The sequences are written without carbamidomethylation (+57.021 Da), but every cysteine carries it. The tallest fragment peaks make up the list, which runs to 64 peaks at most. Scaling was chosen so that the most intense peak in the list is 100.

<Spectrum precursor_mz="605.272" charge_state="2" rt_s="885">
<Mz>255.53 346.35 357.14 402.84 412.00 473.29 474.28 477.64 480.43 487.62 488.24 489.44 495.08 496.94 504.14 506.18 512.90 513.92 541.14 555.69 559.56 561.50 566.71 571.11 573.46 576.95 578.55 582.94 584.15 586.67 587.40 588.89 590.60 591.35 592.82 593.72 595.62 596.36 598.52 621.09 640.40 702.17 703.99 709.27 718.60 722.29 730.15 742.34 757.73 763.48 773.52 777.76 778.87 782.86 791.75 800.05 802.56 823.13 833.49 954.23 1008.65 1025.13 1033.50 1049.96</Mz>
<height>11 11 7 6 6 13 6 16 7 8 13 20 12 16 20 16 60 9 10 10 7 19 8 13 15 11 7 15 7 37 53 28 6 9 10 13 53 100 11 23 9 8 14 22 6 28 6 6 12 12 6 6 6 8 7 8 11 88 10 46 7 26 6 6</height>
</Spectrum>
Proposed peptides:
1) AIAMTTDCNGR, firm, 99%
Modifications: only the fixed ones
Monoisotopic mass: 1208.5278 Da
Bond coverage: 6 of 10
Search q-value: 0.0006
Peak assignments:
506.18  y4
621.09  y5
722.29  y6
823.13  y7
412.00  y7^2
954.23  y8
477.64  y8^2
1025.13  y9
512.90  y9^2
488.24  b5
571.11  b6-H2O
596.36  precursor-H2O^2

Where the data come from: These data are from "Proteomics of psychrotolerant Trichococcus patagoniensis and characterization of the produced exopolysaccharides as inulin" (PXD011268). The material is from Trichococcus patagoniensis. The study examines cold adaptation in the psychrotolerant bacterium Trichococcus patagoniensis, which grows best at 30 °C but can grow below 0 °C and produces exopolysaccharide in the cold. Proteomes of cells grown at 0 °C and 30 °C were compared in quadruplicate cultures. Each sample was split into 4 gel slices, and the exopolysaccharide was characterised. Digestion protease: trypsin. Instrument: LTQ Orbitrap (fragmentation by CID). Low-resolution MS/MS; allow 0.5 m/z on fragment masses.